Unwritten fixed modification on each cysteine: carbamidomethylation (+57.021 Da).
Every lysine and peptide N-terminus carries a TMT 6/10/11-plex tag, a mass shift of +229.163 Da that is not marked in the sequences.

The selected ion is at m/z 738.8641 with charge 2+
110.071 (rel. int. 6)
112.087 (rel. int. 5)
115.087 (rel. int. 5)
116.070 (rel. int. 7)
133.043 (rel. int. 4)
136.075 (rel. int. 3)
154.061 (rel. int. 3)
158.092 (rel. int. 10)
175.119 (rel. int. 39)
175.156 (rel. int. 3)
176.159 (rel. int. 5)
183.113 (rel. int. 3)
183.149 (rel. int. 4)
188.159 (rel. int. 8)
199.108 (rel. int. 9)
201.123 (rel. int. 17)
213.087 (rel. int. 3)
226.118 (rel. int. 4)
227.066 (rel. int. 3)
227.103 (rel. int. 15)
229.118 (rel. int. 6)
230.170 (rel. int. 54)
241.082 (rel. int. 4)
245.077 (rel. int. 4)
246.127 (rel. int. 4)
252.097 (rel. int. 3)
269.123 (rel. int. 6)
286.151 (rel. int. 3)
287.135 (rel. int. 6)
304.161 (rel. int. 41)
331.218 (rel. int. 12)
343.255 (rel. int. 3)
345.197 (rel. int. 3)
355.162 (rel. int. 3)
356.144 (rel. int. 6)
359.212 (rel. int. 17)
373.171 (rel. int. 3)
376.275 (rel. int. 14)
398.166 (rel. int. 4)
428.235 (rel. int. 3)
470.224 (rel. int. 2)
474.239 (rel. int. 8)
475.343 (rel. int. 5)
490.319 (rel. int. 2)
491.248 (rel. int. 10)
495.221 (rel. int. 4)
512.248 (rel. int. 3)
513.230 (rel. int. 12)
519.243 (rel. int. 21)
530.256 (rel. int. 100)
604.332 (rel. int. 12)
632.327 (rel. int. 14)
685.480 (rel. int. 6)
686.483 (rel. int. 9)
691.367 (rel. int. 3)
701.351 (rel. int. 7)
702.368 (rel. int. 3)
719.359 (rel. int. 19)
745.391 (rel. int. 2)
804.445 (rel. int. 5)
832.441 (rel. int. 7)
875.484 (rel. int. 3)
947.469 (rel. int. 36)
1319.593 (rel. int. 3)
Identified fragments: R-NH3 immonium = 112.09, C(cam) immonium = 133.04, y_1-NH3 = 158.09, y_1 = 175.12, int LS-H2O = 183.11, int PE-CO = 199.11, int LS = 201.12, int DP = 213.09, int PE = 227.10, int LD = 229.12, tag ion = 230.17, y_2-H2O = 286.15, y_2-NH3 = 287.14, y_2 = 304.16, a_1 = 331.22, int PEE = 356.14, b_1 = 359.21, int CLSL = 474.24, a_2 = 491.25, y_4-H2O = 512.25, y_4-NH3 = 513.23, b_2 = 519.24, y_4 = 530.26, a_3 = 604.33, b_3 = 632.33, a_4 = 691.37, b_4-H2O = 701.35, b_4 = 719.36, a_5 = 804.45, b_5 = 832.44, b_6 = 947.47
Rank 1: ECLSLDPEER (confident)
Theoretical neutral mass: 1475.7129 Da
Error: +0.5 ppm
Share of listed intensity explained: 78%
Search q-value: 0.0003
From protein: Nuclear receptor coactivator 7 (NCOA7, Q8NI08)
Species: Homo sapiens

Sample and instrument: Origin (species): Homo sapiens. Protease: trypsin. The peptides were measured on Q Exactive.